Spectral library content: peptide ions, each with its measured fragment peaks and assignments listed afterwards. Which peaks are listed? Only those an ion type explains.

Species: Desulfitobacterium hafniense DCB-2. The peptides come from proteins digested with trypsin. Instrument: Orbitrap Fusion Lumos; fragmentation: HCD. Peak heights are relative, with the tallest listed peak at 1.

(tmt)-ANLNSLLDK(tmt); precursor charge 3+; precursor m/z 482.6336
[173.130, 0.13] (int(SL-CO)),
[183.114, 0.02] (int(SL-H2O)),
[184.073, 0.05] (int(NS-H2O)),
[201.125, 0.06] (int(SL)),
[202.084, 0.03] (int(NS)),
[228.136, 0.03] (int(NL)),
[230.172, 0.29] (tag ion),
[273.215, 0.04] (a1),
[301.210, 0.14] (b1),
[376.280, 0.73] (y1),
[387.259, 0.06] (a2),
[415.254, 0.74] (b2),
[473.297, 0.03] (y2-H2O),
[491.308, 1.00] (y2),
[500.344, 0.23] (a3),
[528.340, 0.54] (b3),
[604.392, 0.79] (y3),
[614.388, 0.08] (a4),
[625.357, 0.02] (b4-NH3),
[642.383, 0.58] (b4),
[701.421, 0.24] (a5),
[711.405, 0.41] (b5-H2O),
[717.477, 0.06] (y4),
[729.416, 0.62] (b5),
[804.510, 0.04] (y5),
[814.506, 0.08] (a6),
[824.489, 0.03] (b6-H2O),
[825.479, 0.03] (b6-NH3),
[842.501, 0.09] (b6)
Probability correct: 99%

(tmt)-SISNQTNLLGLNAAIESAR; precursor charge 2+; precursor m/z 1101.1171
[158.094, 0.12] (y1-NH3),
[175.120, 0.48] (y1),
[186.089, 0.08] (int(NA)),
[228.136, 0.07] (int(NL)),
[229.131, 0.11] (y2-NH3),
[230.172, 0.87] (tag ion),
[246.158, 0.08] (y2),
[257.127, 0.09] (int(NAA)),
[285.158, 0.09] (int(GLN)),
[289.210, 0.32] (a1),
[316.165, 0.08] (y3-NH3),
[317.205, 1.00] (b1),
[333.191, 0.43] (y3),
[356.196, 0.12] (int(GLNA)),
[370.212, 0.07] (int(LNAA)),
[402.295, 0.38] (a2),
[412.281, 0.11] (b2-H2O),
[430.291, 0.48] (b2),
[445.209, 0.09] (y4-NH3),
[462.234, 0.13] (y4),
[489.328, 0.11] (a3),
[517.323, 0.33] (b3),
[575.320, 0.09] (y5),
[603.372, 0.12] (a4),
[631.367, 0.40] (b4),
[646.358, 0.12] (y6),
[717.395, 0.19] (y7),
[731.431, 0.20] (a5),
[759.426, 0.40] (b5),
[814.413, 0.13] (y8-NH3),
[831.439, 0.22] (y8),
[832.481, 0.10] (a6),
[860.475, 0.24] (b6),
[944.524, 0.12] (y9),
[946.522, 0.12] (a7),
[956.507, 0.09] (b7-H2O),
[957.491, 0.13] (b7-NH3),
[974.519, 0.63] (b7),
[1001.546, 0.60] (y10),
[1059.606, 0.13] (a8),
[1070.580, 0.10] (b8-NH3),
[1087.604, 0.39] (b8),
[1092.117, 0.08] (parent-H2O 2+),
[1092.605, 0.19] (parent-NH3 2+),
[1114.630, 0.43] (y11),
[1200.690, 0.28] (b9),
[1227.715, 0.23] (y12),
[1240.683, 0.07] (b10-NH3),
[1257.710, 0.20] (b10),
[1324.730, 0.10] (y13-NH3),
[1341.758, 0.24] (y13),
[1442.807, 0.35] (y14),
[1553.838, 0.09] (y15-NH3),
[1570.864, 0.09] (y15),
[1684.911, 0.08] (y16),
[1771.945, 0.20] (y17)
Probability correct: 99%

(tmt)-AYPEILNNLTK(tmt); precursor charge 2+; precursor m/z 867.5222
[136.077, 0.03] (immonium Y),
[199.110, 0.05] (int(PE-CO)),
[227.105, 0.20] (int(PE)),
[230.172, 1.00] (tag ion),
[261.126, 0.04] (int(YP)),
[273.215, 0.39] (a1),
[301.210, 0.82] (b1),
[340.190, 0.12] (int(PEI)),
[342.180, 0.04] (int(LNN)),
[376.279, 0.24] (y1),
[390.169, 0.07] (int(YPE)),
[436.280, 0.35] (a2),
[453.275, 0.04] (int(PEIL)),
[464.275, 0.58] (b2),
[477.328, 0.28] (y2),
[561.327, 0.03] (b3),
[567.319, 0.03] (int(PEILN)),
[590.413, 0.11] (y3),
[662.377, 0.13] (a4),
[681.362, 0.03] (int(PEILNN)),
[690.371, 0.45] (b4),
[704.456, 0.13] (y4),
[775.461, 0.12] (a5),
[801.472, 0.05] (y5-NH3),
[803.456, 0.21] (b5),
[818.500, 0.23] (y5),
[859.003, 0.03] (parent-NH3 2+),
[888.546, 0.03] (a6),
[916.541, 0.11] (b6),
[931.584, 0.18] (y6),
[1030.584, 0.08] (b7),
[1044.669, 0.09] (y7),
[1116.636, 0.03] (a8),
[1144.628, 0.10] (b8),
[1173.711, 0.05] (y8),
[1253.737, 0.06] (y9-NH3),
[1257.713, 0.05] (b9),
[1270.764, 0.25] (y9),
[1433.829, 0.05] (y10)
Probability correct: 99%

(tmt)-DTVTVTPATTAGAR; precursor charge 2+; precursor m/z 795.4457
[175.120, 0.22] (y1),
[230.172, 0.24] (tag ion),
[286.153, 0.27] (y3-NH3),
[345.201, 0.63] (b1),
[418.253, 0.46] (a2),
[446.250, 0.56] (b2),
[517.323, 0.27] (a3),
[545.318, 0.43] (b3),
[646.367, 0.85] (b4),
[744.406, 0.90] (y8),
[745.437, 0.45] (b5),
[786.441, 0.22] (parent-H2O 2+),
[845.452, 0.24] (y9),
[846.484, 0.68] (b6),
[944.525, 0.43] (y10),
[1014.578, 0.25] (b8),
[1045.571, 0.91] (y11),
[1144.642, 0.28] (y12),
[1245.691, 1.00] (y13)
Probability correct: 99%